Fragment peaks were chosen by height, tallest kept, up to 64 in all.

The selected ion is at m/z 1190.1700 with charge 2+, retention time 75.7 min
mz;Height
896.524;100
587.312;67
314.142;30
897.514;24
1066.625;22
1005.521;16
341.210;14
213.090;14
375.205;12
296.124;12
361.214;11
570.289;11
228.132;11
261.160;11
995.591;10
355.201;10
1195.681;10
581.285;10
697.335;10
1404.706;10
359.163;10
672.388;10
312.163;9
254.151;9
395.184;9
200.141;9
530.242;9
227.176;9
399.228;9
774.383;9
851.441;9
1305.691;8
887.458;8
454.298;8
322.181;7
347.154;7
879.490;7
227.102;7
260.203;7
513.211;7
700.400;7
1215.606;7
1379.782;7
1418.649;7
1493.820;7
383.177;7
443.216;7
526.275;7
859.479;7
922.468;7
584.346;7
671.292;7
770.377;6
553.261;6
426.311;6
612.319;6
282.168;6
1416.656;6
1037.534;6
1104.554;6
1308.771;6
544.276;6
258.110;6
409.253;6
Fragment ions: 361.214 (y3) | 587.312 (y5) | 700.400 (y6) | 896.524 (y8) | 995.591 (y9) | 1066.625 (y10) | 1195.681 (y11) | 1308.771 (y12) | 1379.782 (y13) | 1493.820 (y14) | 227.176 (b2) | 454.298 (b4) | 570.289 (y5-NH3) | 879.490 (y8-NH3) | 584.346 (b5-NH3) | 426.311 (a4) | 375.205 (internal NLF)
Peptide: LINLFLGDNALEAVPVIPESVR
Est. probability: 99%
PTMs: none; Monoisotopic mass: 2378.3209 Da; Precursor error: +1.9 ppm; Share of listed intensity explained: 42%; Backbone bonds with an ion: 12 of 21; Organism: Oncorhynchus mykiss; Neutral mass: 2378.325 Da

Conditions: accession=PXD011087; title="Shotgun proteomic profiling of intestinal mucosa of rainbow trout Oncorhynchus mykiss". This one is from Oncorhynchus mykiss. Sample conditions: material: posterior intestinal mucosa; treatment: mock exposure (sterile tryptic soya broth); time: 3 days post exposure; extract: FASP tryptic digest. The digestion used trypsin. The peptides were measured on TripleTOF 5600.